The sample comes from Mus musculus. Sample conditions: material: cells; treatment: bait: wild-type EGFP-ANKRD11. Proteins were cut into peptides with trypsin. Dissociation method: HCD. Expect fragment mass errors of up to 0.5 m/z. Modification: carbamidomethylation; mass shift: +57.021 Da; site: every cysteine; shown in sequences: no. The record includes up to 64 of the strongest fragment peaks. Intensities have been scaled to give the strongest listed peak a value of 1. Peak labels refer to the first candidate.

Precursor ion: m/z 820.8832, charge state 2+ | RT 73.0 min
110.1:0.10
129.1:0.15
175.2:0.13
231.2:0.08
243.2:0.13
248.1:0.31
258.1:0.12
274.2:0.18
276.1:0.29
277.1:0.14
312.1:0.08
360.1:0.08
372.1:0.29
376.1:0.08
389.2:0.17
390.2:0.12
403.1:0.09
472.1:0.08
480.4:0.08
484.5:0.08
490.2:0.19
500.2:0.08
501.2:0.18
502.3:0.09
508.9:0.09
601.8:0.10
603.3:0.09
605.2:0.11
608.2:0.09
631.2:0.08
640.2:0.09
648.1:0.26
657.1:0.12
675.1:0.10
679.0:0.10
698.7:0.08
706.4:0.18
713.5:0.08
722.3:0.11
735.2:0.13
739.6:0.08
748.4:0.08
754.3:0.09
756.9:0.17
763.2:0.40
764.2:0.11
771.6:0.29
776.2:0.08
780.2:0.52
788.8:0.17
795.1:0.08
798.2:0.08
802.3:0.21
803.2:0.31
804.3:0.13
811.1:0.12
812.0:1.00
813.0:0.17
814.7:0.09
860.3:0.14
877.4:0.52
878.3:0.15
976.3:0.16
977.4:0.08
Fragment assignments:
  175.2 y_1
  274.2 y_2
  403.1 y_3
  490.2 y_4
  605.2 y_5
  706.4 y_6
  763.2 y_7
  877.4 y_8
  976.3 y_9
  756.9 y_13++
  276.1 b_2
  389.2 b_3
  258.1 b_2-H2O
  372.1 b_3-NH3
  500.2 b_4-H2O
  501.2 b_4-NH3
  248.1 a_2
  860.3 b_7-H2O or y_8-NH3
  812.0 p-H2O++
  977.4 y_9 13C
Sequence: QFIEM[Oxidation]VNGTDSEVR
ID confidence: 99%
Mods: oxidation on M5 | Molecular formula: C68H109N19O26S | Monoisotopic mass: 1639.7512 Da | Mass error: +0.4 ppm | Bonds covered: 12 of 13 | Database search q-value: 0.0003 | Source protein: Ran-binding protein 9 (Ranbp9, P69566) | Position in protein: 373-386 | Protein's organism: Mus musculus | Residues the ladder does not order: E4-M5